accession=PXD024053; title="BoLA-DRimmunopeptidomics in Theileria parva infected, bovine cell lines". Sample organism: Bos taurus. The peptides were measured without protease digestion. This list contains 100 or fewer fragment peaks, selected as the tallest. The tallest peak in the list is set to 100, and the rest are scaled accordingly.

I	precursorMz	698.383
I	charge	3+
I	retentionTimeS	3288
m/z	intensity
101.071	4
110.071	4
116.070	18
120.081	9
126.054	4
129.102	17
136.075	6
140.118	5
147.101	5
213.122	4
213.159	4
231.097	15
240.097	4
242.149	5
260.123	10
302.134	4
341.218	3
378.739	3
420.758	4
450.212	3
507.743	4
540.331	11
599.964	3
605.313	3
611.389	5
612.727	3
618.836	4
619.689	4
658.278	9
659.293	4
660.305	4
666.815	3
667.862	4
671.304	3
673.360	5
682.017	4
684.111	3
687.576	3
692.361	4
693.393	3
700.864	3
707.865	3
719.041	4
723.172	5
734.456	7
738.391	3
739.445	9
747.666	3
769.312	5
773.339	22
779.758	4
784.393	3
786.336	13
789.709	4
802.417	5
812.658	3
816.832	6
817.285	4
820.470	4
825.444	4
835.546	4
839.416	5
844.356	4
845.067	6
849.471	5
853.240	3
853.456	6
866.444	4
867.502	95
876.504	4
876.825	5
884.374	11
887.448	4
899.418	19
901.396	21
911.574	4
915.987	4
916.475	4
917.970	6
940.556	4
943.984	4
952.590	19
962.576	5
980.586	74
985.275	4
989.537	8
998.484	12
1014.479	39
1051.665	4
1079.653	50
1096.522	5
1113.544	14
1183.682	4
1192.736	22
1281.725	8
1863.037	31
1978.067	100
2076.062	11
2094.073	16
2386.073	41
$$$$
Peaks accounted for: Imm-Q 101.071, y1 116.070, int(IV) 213.159, y2 231.097, int(IQ) 242.149, int(QIV) 341.218, y9(2+) 507.743, b9(2+) 540.331, b5 611.389, y6 659.293, b6 739.445, y7 773.339, b7 867.502, y8-NH3 884.374, y8 901.396, a8 952.590, b8-H2O 962.576, b8 980.586, b17(2+) 989.537, y9 1014.479, a9 1051.665, b9 1079.653, y10-NH3 1096.522, y10 1113.544, b10 1192.736, b16 1863.037, b17 1978.067
Interpretation: LDRIIQQIVIQNDKGQDP (confidence 99%)
Elemental formula: C90H153N27O30
Explained intensity: 59%
Cleavages seen: 10 of 17
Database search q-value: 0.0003
Order taken from the database: L1-I5, D13-Q16